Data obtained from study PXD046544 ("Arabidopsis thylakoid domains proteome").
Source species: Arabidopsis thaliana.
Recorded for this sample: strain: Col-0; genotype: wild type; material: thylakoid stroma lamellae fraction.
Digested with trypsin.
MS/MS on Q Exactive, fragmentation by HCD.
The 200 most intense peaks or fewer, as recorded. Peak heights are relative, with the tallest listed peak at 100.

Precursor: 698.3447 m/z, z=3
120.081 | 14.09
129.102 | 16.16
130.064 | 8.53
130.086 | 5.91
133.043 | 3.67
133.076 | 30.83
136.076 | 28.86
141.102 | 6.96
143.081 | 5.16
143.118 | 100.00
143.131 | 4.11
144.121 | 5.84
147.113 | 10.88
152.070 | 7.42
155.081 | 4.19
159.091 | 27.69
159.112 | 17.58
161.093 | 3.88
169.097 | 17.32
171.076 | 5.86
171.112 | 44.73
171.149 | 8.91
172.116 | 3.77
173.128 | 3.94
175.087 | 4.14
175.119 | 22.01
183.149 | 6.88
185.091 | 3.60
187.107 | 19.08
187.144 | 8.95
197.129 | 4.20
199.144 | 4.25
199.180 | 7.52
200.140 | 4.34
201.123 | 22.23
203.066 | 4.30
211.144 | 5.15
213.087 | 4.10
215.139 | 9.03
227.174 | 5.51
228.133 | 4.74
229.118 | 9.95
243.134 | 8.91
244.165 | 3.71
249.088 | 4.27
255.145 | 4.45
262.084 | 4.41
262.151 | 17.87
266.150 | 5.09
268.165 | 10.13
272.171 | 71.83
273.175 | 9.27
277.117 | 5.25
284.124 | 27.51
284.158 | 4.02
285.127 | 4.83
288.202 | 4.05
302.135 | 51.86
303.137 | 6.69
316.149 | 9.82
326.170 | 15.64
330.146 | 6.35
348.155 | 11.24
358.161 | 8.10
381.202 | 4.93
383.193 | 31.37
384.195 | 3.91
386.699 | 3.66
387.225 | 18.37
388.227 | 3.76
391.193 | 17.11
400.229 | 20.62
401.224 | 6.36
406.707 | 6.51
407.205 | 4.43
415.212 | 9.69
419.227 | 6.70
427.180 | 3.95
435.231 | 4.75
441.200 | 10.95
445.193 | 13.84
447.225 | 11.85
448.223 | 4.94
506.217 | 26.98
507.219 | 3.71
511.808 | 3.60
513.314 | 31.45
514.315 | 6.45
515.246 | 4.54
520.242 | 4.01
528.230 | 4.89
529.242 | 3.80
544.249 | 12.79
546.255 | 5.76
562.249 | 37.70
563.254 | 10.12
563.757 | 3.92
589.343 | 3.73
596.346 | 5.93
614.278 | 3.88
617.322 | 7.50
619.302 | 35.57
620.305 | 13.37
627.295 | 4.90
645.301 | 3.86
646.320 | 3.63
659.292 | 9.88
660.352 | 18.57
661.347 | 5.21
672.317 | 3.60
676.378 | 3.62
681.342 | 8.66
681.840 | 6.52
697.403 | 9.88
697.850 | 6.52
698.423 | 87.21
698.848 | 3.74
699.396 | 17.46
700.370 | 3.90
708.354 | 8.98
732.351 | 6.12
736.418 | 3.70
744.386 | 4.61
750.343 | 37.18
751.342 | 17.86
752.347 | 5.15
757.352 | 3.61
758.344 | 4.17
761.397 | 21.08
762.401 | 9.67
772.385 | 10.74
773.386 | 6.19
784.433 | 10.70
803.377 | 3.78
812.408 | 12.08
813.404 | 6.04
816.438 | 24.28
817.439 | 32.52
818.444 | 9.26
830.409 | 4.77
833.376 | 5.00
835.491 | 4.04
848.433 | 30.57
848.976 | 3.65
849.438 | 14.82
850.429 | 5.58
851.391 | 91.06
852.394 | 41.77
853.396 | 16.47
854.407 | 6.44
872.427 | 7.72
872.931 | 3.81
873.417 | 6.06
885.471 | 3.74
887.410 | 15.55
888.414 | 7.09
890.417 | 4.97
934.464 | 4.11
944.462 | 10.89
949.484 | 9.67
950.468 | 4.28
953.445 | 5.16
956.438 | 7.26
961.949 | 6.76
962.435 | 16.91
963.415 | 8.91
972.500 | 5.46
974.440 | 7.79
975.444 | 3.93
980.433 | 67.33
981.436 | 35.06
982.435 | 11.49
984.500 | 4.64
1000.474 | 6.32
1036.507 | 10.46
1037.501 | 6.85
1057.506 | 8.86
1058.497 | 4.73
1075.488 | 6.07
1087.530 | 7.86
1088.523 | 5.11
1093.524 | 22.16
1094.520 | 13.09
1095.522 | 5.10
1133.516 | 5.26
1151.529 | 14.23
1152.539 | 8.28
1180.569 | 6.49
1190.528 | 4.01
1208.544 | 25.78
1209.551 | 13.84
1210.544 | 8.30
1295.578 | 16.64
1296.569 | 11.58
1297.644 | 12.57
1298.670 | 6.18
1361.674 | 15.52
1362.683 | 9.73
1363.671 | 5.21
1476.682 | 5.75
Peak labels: 175.119 -> y1; 272.171 -> y2; 400.229 -> y3; 513.314 -> y4; 660.352 -> y5; 761.397 -> y6; 381.202 -> y6^2+; 848.433 -> y7; 949.484 -> y8; 1036.507 -> y9; 1151.529 -> y10; 1361.674 -> y12; 681.342 -> y12^2+; 1476.682 -> y13; 961.949 -> y17^2+; 171.112 -> b2; 447.225 -> b4; 617.322 -> b6; 732.351 -> b7; 1057.506 -> b10; 255.145 -> y2-NH3; 596.346 -> y5-CH4SO; 697.403 -> y6-CH4SO; 784.433 -> y7-CH4SO; 830.409 -> y7-H2O; 885.471 -> y8-CH4SO; 1087.530 -> y10-CH4SO; 1133.516 -> y10-H2O; 953.445 -> y17-NH3^2+; 143.118 -> a2; 419.227 -> a4; 284.158 -> int(P[Oxidation]AV); 316.149 -> int(LDS); 326.170 -> int(DPL); 348.155 -> int(YP[Oxidation]A); 383.193 -> int(AVDP); 441.200 -> int(DPLD); 136.076 -> imm(Y); 144.121 -> a2 13C; 172.116 -> b2 13C; 273.175 -> y2 13C; 384.195 -> int(AVDP) 13C; 514.315 -> y4 13C; 681.840 -> y12^2+ 13C; 762.401 -> y6 13C; 849.438 -> y7 13C; 1037.501 -> y9 13C; 1152.539 -> y10 13C; 1362.683 -> y12 13C
Putative peptide: GIYP[Oxidation]AVDPLDSTSTM[Oxidation]LQPR - 60%
Measured neutral mass: 2092.012 Da